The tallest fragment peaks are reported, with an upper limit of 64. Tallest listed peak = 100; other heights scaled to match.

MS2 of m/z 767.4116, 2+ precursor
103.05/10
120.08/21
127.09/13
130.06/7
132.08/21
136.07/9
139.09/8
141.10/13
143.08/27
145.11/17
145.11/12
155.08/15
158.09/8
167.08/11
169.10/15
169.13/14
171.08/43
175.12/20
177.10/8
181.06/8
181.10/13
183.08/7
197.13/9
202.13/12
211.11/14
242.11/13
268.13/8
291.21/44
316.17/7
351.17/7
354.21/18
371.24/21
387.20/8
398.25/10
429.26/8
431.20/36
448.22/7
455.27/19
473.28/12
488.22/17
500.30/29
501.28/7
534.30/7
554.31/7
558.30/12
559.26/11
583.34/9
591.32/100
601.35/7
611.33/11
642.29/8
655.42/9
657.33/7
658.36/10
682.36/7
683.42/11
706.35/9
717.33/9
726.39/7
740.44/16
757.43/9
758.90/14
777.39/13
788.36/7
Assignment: (itraq4)-LQNTGVADGYPVR
ID confidence: 99%
Error: +1.1 ppm
Bonds covered: 9 of 12
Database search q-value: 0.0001
From protein: Palladin (PALLD, Q8WX93)
Taxon: Homo sapiens
Labelled peaks: 136.07 is Imm-Y; 158.09 is y1-NH3; 175.12 is y1; 354.21 is y3-NH3; 371.24 is y3; 500.30 is b3; 534.30 is y4; 583.34 is b4-H2O; 591.32 is y5; 601.35 is b4; 658.36 is b5; 706.35 is y6; 757.43 is b6; 758.90 is p-NH3²⁺; 777.39 is y7

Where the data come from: Material from Homo sapiens was analysed. Experimental condition: material: brain vessel tissue; groups in itraq mix: control and three intracranial aneurysm subgroups (pooled). Protein digestion was performed with trypsin. Recorded with HCD fragmentation (instrument: LTQ Orbitrap).